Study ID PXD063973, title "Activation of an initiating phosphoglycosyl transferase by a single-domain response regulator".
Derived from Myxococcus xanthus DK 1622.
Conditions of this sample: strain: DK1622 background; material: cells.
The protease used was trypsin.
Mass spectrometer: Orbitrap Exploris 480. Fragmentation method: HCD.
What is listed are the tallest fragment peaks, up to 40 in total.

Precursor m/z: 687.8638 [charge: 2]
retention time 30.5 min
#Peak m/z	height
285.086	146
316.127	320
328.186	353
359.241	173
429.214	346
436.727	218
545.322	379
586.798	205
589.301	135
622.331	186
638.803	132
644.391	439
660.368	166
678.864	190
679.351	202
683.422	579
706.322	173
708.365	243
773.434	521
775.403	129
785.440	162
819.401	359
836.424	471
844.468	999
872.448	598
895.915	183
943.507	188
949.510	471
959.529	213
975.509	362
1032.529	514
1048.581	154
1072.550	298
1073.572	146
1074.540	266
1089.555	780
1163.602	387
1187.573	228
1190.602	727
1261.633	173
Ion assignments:
  359.241 y3
  545.322 y4
  644.391 y5
  773.434 y6
  844.468 y7
  975.509 y8
  1032.529 y9
  1089.555 y10
  1190.602 y11
  1261.633 y12
  586.798 y11-H2O²⁺
  678.864 prec-H2O²⁺
  679.351 prec-NH3²⁺
Match: LATGGMAEVWLAR
Match confidence: near certain, 99%
Chemical formula: C61H99N17O17S
Calculated monoisotopic mass: 1373.7126 Da
Precursor error: +0.4 ppm
Matched intensity: 44%
Cleavages seen: 10 of 12
Protein: Serine/threonine protein kinase (MXAN_2586, Q1D968)
Protein's organism: Myxococcus xanthus
Precursor neutral mass: 1373.713 Da
Stretches of unproven order: L11-R13
Likely co-fragmented peptide: LHYYEIPASLPDATELAR [z=3] - y6 660.368, b5 706.322, b6 819.401, y8 872.448